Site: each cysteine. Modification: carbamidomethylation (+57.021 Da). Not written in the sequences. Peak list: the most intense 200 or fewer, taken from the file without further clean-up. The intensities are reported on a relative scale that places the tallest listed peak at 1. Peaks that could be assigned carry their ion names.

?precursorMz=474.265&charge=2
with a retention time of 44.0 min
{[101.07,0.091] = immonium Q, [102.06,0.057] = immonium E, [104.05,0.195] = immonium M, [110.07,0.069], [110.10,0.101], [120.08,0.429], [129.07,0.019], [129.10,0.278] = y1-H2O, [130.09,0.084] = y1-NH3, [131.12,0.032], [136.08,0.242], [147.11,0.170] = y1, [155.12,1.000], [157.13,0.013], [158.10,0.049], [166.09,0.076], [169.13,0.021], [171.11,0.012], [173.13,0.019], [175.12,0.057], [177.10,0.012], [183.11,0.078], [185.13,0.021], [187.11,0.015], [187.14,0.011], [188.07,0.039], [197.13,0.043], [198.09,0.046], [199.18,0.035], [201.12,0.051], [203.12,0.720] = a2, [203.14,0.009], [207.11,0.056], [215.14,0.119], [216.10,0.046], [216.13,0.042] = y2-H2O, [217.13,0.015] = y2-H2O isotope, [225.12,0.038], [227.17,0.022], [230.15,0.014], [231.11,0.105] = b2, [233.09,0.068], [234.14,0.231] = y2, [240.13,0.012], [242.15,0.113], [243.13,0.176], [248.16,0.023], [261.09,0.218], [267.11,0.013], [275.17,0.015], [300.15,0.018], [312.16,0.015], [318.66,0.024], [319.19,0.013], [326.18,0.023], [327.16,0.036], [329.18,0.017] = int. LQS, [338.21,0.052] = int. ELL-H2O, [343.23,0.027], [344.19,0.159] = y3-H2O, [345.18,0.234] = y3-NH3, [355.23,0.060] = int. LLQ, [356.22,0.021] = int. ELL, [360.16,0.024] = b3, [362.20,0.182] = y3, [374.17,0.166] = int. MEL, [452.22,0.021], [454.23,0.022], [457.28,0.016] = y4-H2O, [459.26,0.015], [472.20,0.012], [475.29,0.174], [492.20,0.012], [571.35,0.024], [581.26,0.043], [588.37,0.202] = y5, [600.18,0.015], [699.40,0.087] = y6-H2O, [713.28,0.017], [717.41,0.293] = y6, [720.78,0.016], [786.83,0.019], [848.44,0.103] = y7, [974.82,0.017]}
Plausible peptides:
1. VMELLQSK | near certain, 99%
Molecular formula: C41H74N10O13S | Monoisotopic mass: 946.5158 Da | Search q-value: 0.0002 | Protein match: Methyl-accepting chemotaxis protein (HMPREF9195_00228, A0AA87TFH6) | Precursor neutral mass: 946.515 Da | Residues the ladder does not order: none

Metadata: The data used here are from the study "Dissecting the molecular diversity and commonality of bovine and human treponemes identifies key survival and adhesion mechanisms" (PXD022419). Sample conditions: material: cell pellet. The sample was digested using trypsin. MS instrument: Q Exactive.